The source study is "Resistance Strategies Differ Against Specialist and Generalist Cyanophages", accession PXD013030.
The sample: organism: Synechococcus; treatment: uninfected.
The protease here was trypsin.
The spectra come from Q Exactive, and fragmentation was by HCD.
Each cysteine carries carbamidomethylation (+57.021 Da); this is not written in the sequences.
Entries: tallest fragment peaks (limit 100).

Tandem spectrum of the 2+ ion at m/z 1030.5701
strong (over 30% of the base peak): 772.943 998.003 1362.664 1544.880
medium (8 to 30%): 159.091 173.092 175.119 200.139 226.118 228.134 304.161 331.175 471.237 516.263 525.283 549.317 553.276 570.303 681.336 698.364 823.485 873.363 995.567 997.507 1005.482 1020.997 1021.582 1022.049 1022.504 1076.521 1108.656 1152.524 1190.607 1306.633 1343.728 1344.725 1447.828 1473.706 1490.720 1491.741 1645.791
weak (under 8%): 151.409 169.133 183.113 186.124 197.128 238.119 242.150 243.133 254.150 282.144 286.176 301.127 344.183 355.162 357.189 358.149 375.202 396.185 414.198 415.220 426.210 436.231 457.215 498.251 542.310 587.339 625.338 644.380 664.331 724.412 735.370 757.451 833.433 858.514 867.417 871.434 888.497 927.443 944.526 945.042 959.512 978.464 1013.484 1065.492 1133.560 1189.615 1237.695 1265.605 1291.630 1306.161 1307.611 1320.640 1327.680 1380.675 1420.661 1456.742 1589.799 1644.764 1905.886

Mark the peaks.
173.092 b2, 175.119 y1, 242.150 internal LGA, 286.176 b3, 344.183 internal LET, 415.220 b4, 498.251 b5-H2O, 516.263 b5, 644.380 y6, 724.412 y13++, 757.451 y7, 772.943 y14++, 858.514 y8, 944.526 y17++, 995.567 y9, 1021.582 prec-H2O++, 1022.049 prec-NH3++, 1108.656 y10, 1237.695 y11, 1447.828 y13, 1544.880 y14

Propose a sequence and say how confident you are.
TALETPPLEIHTLGAEVLR 0.99
Probably co-isolated: LGWNVQPISSNEADLGGFR, 2+, precursor 1030.52. Ions: 357.189 b3, 436.231 y4, 471.237 b4, 549.317 y5, 570.303 b5, 698.364 b6, 978.464 y9, 1065.492 y10, 1152.524 y11, 1265.605 y12, 1362.664 y13, 1490.720 y14, 1589.799 y15